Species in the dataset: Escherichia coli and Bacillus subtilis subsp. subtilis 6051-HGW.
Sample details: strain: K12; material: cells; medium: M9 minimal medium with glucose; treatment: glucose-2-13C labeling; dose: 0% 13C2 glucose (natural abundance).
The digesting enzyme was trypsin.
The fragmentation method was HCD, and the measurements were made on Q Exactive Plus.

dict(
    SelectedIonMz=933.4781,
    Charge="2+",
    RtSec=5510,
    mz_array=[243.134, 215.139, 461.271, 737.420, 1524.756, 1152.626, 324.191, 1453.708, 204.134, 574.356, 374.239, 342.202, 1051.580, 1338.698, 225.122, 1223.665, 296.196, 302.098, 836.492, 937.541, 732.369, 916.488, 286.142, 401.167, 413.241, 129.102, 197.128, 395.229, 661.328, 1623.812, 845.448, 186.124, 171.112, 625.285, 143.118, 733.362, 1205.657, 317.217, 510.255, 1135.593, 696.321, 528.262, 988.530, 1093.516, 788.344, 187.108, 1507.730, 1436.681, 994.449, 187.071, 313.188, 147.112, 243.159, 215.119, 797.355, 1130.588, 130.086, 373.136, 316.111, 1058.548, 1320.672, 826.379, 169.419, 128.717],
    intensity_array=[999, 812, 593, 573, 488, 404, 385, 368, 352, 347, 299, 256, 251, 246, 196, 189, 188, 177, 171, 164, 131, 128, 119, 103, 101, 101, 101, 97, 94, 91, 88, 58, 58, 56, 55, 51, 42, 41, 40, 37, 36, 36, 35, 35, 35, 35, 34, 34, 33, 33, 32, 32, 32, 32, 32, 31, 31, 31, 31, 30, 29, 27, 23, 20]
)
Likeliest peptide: ELVADDATNTVYISGIGK
Certainty: confident
Modifications: none; Mass error: -0.1 ppm; Matched intensity: 89%; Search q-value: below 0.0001; Source protein: Uncharacterized protein YncE (yncE, Q8X9X2); Precursor neutral mass: 1864.942 Da; Residues the ladder does not order: E1-L2
Ions assigned:
mz,ion
129.102,y1-H2O
130.086,y1-NH3
143.118,int(VA-CO)
147.112,y1
171.112,int(VA)
186.124,y2-H2O
187.071,int(AD)
187.108,y2-NH3
204.134,y2
215.139,a2
225.122,b2-H2O
243.134,b2
286.142,int(VAD)
302.098,int(ADD)
317.217,y3
324.191,b3-H2O
342.202,b3
373.136,int(ADDA)
374.239,y4
395.229,b4-H2O
401.167,int(VADD)
413.241,b4
461.271,y5
510.255,b5-H2O
528.262,b5
574.356,y6
625.285,b6-H2O
661.328,y13-NH3^2
696.321,b7-H2O
737.420,y7
836.492,y8
937.541,y9
1051.580,y10
1135.593,y11-NH3
1152.626,y11
1205.657,y12-H2O
1223.665,y12
1320.672,y13-H2O
1338.698,y13
1436.681,y14-NH3
1453.708,y14
1507.730,y15-NH3
1524.756,y15
1623.812,y16